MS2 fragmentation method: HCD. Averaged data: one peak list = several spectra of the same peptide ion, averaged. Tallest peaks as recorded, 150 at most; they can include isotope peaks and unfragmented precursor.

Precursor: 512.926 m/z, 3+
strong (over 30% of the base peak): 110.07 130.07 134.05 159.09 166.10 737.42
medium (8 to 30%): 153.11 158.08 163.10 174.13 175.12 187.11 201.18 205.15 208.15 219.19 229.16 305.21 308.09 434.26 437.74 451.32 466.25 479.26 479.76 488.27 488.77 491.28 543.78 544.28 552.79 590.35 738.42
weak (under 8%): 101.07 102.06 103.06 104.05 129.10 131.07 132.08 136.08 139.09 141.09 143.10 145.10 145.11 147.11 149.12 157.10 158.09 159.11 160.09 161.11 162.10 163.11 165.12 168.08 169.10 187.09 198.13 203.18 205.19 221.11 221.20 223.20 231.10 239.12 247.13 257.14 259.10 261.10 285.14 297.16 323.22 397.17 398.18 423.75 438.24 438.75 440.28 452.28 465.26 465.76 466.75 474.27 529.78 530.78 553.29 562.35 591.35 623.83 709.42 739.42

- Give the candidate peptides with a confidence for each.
  1) (itraq8)-EGVFHTEWLD - secure, 99%

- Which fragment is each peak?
  - 110.07: immonium H
- 737.42: b4
- 134.05: y1
- 159.09: immonium W
- 479.26: b6-H2O++
- 437.74: b5++
- 590.35: b3
- 543.78: b7-H2O++
- 488.27: b6++
- 738.42: b4 13C
- 434.26: b1
- 491.28: b2
- 552.79: b7++
- 479.76: b6-H2O++ 13C
- 305.21: intact tag
- 488.77: b6++ 13C
- 544.28: b7-H2O++ 13C
- 438.24: b5++ 13C
- 562.35: a3
- 591.35: b3 13C
- 553.29: b7++ 13C
- 221.11: internal HT-H2O
- 239.12: internal HT
- 739.42: b4 13C2
- 709.42: a4
- 285.14: internal FH
- 102.06: immonium E
- 157.10: internal GV
- 231.10: internal TE
- 438.75: b5++ 13C2
- 129.10: internal GV-CO
- 247.13: y2
- 257.14: internal FH-CO

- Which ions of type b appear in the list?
  b1, b2, b3, b4, b5, b6 and b7.

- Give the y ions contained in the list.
  y1 and y2.

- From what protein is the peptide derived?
  6-phosphogluconate dehydrogenase, decarboxylating (gnd, P00350), residues 459 to 468.